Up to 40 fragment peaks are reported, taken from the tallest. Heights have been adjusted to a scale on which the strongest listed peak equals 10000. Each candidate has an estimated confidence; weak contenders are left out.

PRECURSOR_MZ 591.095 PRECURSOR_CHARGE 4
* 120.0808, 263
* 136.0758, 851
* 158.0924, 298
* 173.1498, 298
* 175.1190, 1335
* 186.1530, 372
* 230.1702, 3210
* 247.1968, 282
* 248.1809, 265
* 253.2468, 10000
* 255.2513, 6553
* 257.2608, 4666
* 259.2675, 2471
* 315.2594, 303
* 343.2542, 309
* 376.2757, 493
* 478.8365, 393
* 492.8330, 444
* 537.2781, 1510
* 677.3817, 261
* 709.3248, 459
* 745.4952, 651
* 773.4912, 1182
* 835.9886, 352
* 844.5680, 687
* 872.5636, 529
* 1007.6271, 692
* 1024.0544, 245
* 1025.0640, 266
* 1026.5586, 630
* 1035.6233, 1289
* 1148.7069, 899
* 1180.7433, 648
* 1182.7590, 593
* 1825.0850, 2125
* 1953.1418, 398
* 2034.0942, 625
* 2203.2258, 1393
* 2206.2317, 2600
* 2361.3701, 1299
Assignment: [+229.1629]-GK[+229.1629]EVYLFK[+229.1629]GDQYAR - 99%
Modified residues: a TMT 6/10/11-plex tag on the N-terminus, a TMT 6/10/11-plex tag on K2 and a TMT 6/10/11-plex tag on K8; Formula: C101[13C]12H176N23[15N]3O28; Monoisotopic mass: 2360.3461 Da; Intensity explained: 32%; Backbone bonds with an ion: 8 of 13; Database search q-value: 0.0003; Observed mass: 2360.351 Da; Residues the ladder does not order: G1-E3, F7-K8, G9-D10, Y12-A13
What each peak is:
imm F	120.0808
imm Y	136.0758
y1-17	158.0924
y1	175.1190
cleaved tag	230.1702
y4	537.2781
internal FK[+229.1629]GD	677.3817
y6	709.3248
a3	745.4952
b3	773.4912
a4	844.5680
b4	872.5636
a5	1007.6271
b5	1035.6233
b6	1148.7069
b10	1825.0850
b11	1953.1418

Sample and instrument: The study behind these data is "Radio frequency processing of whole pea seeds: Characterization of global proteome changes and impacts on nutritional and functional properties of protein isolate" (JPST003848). The specimen is from Lathyrus oleraceus subsp. oleraceus. Recorded for this sample: material: seed protein isolate. Protease: trypsin. Instrument: Q Exactive.